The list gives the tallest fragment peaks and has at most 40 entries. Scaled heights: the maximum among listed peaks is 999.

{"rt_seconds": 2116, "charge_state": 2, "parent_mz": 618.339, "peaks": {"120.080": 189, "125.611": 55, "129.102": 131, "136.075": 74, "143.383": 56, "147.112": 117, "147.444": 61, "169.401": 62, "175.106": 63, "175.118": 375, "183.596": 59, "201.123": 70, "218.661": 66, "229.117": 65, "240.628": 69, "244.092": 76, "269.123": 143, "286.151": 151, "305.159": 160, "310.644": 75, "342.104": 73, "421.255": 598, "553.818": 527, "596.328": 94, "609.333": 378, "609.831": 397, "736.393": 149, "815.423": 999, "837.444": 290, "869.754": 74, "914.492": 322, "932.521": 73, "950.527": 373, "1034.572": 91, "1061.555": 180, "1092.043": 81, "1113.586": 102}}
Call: ERLTSLDVFR (prob. 0.99)
Theoretical neutral mass: 1234.6670 Da | Share of listed intensity explained: 79% | Cleavages seen: 7 of 9 | Protein match: DUF5009 domain-containing protein (Fjoh_4820, A5FAE5) | Location: 4-13 | Order not shown by the fragments: S5-D7
Ions assigned:
- 120.08: imm(F)
- 175.12: y1
- 201.12: int. SL
- 229.12: int. LD
- 269.12: b2-NH3
- 286.15: b2
- 305.16: y2-NH3
- 421.26: y3
- 553.82: y9²⁺
- 609.33: precursor-H2O²⁺
- 609.83: precursor-NH3²⁺
- 736.39: y6
- 815.42: b7
- 837.44: y7
- 914.49: b8
- 932.52: y8-H2O
- 950.53: y8
- 1061.56: b9

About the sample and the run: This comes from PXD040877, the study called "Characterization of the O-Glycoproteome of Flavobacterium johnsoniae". Sampled organism(s): Flavobacterium johnsoniae UW101. Conditions of this sample: strain: UW101; extract: SDS-PAGE gel bands, trypsin digest. The proteins had been digested by trypsin. Recorded on Orbitrap Fusion Lumos.